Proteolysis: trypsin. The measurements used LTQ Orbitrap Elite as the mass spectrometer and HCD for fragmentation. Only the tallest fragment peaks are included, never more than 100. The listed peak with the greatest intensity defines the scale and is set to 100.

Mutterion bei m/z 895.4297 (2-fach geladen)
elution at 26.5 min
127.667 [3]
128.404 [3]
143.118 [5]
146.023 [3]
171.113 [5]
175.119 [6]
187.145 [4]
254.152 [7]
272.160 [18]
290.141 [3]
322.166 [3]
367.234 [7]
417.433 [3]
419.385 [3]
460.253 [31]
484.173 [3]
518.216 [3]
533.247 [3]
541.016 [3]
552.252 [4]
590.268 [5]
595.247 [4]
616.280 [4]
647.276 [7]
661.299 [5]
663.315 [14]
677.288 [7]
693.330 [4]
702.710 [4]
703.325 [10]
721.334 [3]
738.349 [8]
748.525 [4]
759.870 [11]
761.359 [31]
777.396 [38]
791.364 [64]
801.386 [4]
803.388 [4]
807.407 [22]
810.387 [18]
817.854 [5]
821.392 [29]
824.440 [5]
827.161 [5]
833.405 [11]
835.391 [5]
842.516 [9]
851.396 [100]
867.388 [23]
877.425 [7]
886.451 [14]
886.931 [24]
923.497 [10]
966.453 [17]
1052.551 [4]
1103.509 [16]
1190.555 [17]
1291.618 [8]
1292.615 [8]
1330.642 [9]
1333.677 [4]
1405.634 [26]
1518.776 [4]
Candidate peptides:
  GITINTSHVEYDTPSR (90%)
Molecular formula: C76H120N22O28
Precursor mass error: -10.8 ppm
Share of listed intensity explained: 42%
Bond coverage: 10 of 15
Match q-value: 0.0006
Observed mass: 1788.845 Da
Residues whose order the peaks leave open: G1-I2, N5-T6, Y11-D12, T13-S15
Peak assignments: y1 +R (175.119), y4 +TPS (460.253), y6 +YD (738.349), y7 +E (867.388), y8 +V (966.453), y9 +H (1103.509), y9^2 (552.252), y10 +S (1190.555), y12 +NT (1405.634), y12^2 (703.325), y13^2 +I (759.870), y14^2 +T (810.387), b2 +GI (171.113), b3 +T (272.160), b8 (824.440), b9 +V (923.497), b10 +E (1052.551), b12 +YD (1330.642), y14-H2O^2 (801.386), b3-H2O (254.152), b4-H2O (367.234), b8-NH3 (807.407), a2 (143.118), parent-H2O^2 (886.451), parent-NH3^2 (886.931)